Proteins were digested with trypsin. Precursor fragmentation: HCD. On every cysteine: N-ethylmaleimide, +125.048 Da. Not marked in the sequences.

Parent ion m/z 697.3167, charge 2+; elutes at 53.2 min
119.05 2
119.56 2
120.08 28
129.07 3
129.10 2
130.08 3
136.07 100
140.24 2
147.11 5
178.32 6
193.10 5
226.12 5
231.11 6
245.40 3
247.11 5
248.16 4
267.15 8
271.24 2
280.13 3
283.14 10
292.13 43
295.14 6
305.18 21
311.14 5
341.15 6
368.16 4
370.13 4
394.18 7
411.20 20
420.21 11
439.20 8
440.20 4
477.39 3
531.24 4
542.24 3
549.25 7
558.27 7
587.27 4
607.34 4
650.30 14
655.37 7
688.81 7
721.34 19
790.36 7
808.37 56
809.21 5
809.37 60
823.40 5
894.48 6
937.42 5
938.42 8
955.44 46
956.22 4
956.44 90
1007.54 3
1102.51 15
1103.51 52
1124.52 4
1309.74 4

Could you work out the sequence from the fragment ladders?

The neutral mass calculated from the precursor m/z 697.3167 and charge 2+ is 1392.619 Da.

We read the y series from the C-terminus, starting from water plus a proton (19.018):
y1 147.11: +128.09 = K
y2 248.16: +101.05 = T
y3 305.18: +57.02 = G
y4 420.21: +115.03 = D
y5 549.25: +129.04 = E
y6 650.30: +101.05 = T
y7 721.34: +71.04 = A
y8 808.37: +87.03 = S
y9 955.44: +147.07 = F
y10 1102.51: +147.07 = F
The last y ion falls 291.12 short of MH+, which corresponds to a gap (could be Q + Y, in either order)

Reading the b ions from the N-terminus, with a proton (1.007) as the start:
b? 129.07: +128.06 = a gap (could be Q, or A + G, in either order)
b? 292.13: +163.06 = Y
b? 439.20: +147.07 = F

Combined: (128.06 Da)YFFSATEDGTK. These steps give only the mass of each gap.

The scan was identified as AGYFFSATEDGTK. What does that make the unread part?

128.06 Da is AG, whose residues add up to 128.059.
Calculated mass 1392.620 Da; observed 1392.619 Da.

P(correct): 0.99
Interpreted peaks:
120.08 → imm(F)
129.07 → b2
129.10 → y1-H2O
130.08 → y1-NH3
136.07 → imm(Y)
147.11 → y1
248.16 → y2
267.15 → int FF-CO
283.14 → int YF-CO
292.13 → b3
295.14 → int FF
305.18 → y3
311.14 → int YF
368.16 → int GYF
411.20 → a4
420.21 → y4
439.20 → b4
531.24 → y5-H2O
549.25 → y5
650.30 → y6
721.34 → y7
790.36 → y8-H2O
808.37 → y8
937.42 → y9-H2O
955.44 → y9
1102.51 → y10